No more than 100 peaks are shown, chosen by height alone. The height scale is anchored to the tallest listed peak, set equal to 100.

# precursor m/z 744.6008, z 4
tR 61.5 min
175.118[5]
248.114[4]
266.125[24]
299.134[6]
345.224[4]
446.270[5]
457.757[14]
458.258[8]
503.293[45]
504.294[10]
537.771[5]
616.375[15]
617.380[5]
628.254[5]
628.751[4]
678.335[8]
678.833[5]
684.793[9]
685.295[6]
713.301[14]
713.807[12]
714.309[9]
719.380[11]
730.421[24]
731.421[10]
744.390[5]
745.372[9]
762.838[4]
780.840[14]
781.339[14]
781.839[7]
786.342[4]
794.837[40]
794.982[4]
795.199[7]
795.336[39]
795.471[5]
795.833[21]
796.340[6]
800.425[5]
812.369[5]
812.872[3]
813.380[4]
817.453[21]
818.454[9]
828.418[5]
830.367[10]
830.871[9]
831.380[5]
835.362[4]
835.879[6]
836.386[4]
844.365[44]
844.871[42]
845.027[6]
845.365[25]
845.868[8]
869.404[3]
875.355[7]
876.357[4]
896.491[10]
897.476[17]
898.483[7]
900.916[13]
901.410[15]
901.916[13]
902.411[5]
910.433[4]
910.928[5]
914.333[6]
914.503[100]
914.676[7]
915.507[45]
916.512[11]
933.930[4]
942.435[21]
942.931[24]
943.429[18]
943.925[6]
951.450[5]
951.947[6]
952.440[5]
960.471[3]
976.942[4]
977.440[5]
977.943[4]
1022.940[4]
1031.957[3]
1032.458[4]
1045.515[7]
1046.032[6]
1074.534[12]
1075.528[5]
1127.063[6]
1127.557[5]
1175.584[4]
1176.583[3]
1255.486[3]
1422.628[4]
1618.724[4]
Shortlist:
* AGHPFM[Oxidation]W[Dioxidation]NEHLGYVLTC[Carbamidomethyl]PSNLGTGLR, leaning, 75%
* AGHP[Oxidation]FMW[Dioxidation]NEHLGYVLTC[Carbamidomethyl]PSNLGTGLR, doubtful, 15%
The site of the modification is ambiguous.
Protein match: Creatine kinase M-type (Ckm, P07310)
Marked peaks for the leading candidate:
175.118 → y1
345.224 → y3
446.270 → y4
503.293 → y5
616.375 → y6
730.421 → y7
817.453 → y8
914.503 → y9
457.757 → y9^2
1074.534 → y10
537.771 → y10^2
1175.584 → y11
266.125 → b3
875.355 → b7
1255.486 → b10
628.254 → b10^2
684.793 → b11^2
713.301 → b12^2
794.837 → b13^2
844.365 → b14^2
900.916 → b15^2
951.450 → b16^2
800.425 → y8-17
896.491 → y9-18
897.476 → y9-17
248.114 → b3-18
835.362 → b14-18^2
942.435 → b16-18^2
299.134 → internal PSN
458.258 → y9^2 isotope
504.294 → y5 isotope
617.380 → y6 isotope
628.751 → b10^2 isotope
685.295 → b11^2 isotope
713.807 → b12^2 isotope
714.309 → b12^2 2nd isotope
731.421 → y7 isotope
795.336 → b13^2 isotope
795.833 → b13^2 2nd isotope
796.340 → b13^2 3rd isotope
818.454 → y8 isotope
844.871 → b14^2 isotope
845.365 → b14^2 2nd isotope
845.868 → b14^2 3rd isotope
876.357 → b7 isotope
898.483 → y9-17 isotope
901.410 → b15^2 isotope
901.916 → b15^2 2nd isotope
902.411 → b15^2 3rd isotope
915.507 → y9 isotope
916.512 → y9 2nd isotope
942.931 → b16-18^2 isotope
943.429 → b16-18^2 2nd isotope
943.925 → b16-18^2 3rd isotope
951.947 → b16^2 isotope
1176.583 → y11 isotope

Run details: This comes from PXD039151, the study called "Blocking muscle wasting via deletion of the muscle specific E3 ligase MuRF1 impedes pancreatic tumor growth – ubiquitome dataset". The sample was prepared from Mus musculus. Experimental condition: material: tibialis anterior muscle (pooled); extract: diGly (K-ε-GG) ubiquitin remnant peptide enrichment. Proteins were digested with trypsin. MS instrument: Orbitrap Fusion Lumos | fragmentation: HCD.